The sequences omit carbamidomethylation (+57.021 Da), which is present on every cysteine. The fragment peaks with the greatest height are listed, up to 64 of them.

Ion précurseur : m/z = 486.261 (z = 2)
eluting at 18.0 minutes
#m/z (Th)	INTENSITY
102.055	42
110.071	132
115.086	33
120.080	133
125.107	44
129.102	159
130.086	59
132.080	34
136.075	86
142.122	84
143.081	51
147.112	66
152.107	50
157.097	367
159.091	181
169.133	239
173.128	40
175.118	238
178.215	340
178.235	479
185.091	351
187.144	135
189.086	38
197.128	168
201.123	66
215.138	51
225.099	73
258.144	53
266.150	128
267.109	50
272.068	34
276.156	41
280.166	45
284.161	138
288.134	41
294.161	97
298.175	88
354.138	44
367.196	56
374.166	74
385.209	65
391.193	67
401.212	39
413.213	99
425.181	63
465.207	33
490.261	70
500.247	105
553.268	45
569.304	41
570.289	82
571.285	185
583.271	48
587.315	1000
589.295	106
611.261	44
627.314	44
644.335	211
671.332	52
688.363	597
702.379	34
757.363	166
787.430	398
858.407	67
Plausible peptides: {"SPVTPVSER": 0.99}
Modifications: none; Formula: C41H70N12O15; Calculated mass: 970.5084 Da; Backbone bonds with an ion: 6 of 8; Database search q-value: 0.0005; Order not shown by the fragments: S1-P2, S7-E8
Interpreted peaks: 102.055 -> Imm-E, 157.097 -> a2, 169.133 -> int. PV-CO, 173.128 -> int. VT-CO, 175.118 -> y1, 185.091 -> b2, 197.128 -> int. PV, 201.123 -> int. VT, 266.150 -> b3-H2O, 280.166 -> int. PVT-H2O, 284.161 -> b3, 294.161 -> y5^2, 298.175 -> int. PVT, 367.196 -> b4-H2O, 374.166 -> y3-NH3, 385.209 -> b4, 391.193 -> y3, 490.261 -> y4, 569.304 -> y5-H2O, 570.289 -> y5-NH3, 587.315 -> y5, 671.332 -> y6-NH3, 688.363 -> y6, 787.430 -> y7

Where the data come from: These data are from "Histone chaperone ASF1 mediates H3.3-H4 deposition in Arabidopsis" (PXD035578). The sample comes from Arabidopsis thaliana. Sample conditions: strain: Col-0; method: IP-MS, 140 min gradient, Orbitrap. enzyme=trypsin. Ions fragmented via HCD.